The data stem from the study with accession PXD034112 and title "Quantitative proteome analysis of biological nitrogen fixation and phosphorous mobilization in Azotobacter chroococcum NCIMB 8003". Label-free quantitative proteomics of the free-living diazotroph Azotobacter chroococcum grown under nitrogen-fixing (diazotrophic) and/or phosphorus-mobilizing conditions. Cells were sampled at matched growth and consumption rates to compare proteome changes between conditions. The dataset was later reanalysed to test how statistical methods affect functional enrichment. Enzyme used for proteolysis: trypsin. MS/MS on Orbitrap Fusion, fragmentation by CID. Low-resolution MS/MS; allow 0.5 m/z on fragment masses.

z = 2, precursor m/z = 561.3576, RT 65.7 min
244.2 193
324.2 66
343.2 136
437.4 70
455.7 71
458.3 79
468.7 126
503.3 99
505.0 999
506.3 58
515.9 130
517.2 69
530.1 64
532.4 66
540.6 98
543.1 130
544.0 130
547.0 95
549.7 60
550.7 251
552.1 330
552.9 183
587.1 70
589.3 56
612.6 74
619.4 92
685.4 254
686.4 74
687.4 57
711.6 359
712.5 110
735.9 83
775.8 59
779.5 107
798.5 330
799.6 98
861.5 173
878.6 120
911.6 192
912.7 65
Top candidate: LPIINLDVPK (near certain)
PTMs: none
Monoisotopic mass: 1120.6856 Da
Mass error: +13.4 ppm
Bond coverage: 7 of 9
Neutral mass: 1120.701 Da
Stretches of unproven order: N5-L6, P9-K10
What each peak is: 244.2 = y2, 324.2 = b3, 343.2 = y3, 437.4 = b4, 458.3 = y4, 505.0 = y9^2, 552.1 = p-H2O^2, 685.4 = y6, 686.4 = y6 13C, 779.5 = b7, 798.5 = y7, 799.6 = y7 13C, 861.5 = b8-NH3, 878.6 = b8, 911.6 = y8, 912.7 = y8 13C